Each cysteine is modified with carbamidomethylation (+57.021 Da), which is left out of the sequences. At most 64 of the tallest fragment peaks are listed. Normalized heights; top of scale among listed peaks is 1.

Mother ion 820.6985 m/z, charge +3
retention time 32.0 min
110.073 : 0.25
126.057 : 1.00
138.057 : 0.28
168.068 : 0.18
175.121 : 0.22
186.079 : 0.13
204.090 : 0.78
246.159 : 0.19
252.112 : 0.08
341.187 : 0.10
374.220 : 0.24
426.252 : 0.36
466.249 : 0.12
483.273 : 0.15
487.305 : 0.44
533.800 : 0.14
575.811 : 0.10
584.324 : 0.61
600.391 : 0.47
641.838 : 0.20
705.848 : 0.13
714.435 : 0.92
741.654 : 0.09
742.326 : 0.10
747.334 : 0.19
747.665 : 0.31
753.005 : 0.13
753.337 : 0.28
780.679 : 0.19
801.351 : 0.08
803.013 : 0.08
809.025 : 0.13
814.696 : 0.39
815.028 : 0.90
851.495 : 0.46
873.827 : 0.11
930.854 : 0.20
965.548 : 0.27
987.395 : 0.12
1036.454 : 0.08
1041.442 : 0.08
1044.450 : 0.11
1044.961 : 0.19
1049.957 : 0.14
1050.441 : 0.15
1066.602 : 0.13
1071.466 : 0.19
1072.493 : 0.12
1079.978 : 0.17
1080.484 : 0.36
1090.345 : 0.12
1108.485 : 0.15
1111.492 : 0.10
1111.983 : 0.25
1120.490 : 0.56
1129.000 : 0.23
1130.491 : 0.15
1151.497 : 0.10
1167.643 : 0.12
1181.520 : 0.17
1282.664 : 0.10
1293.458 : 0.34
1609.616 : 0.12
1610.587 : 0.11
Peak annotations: 175.121 y1, 246.159 y2, 374.220 y3, 487.305 y4, 600.391 y5, 714.435 y6, 851.495 y7, 426.252 y7++, 965.548 y8, 483.273 y8++, 533.800 y9++, 1167.643 y10, 584.324 y10++, 1282.664 y11, 641.838 y11++, 575.811 y10-NH3++, 1129.000 y20-H2O++, 252.112 int(NH), 110.073 immonium H
Possible peptides:
#1 KGACNGSVDCEDTTNHNILQAR (fairly high, 90%)
Mods: only the fixed ones | Precursor mass error: -7.4 ppm | Bonds covered: 11 of 21 | Source protein: Zona pellucida-binding protein 2 (ZPBP2, Q6X784) | Taxon: Homo sapiens | Order not fixed by the main ion series: K1-E11

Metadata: Sample: Homo sapiens. Dissociation method: HCD.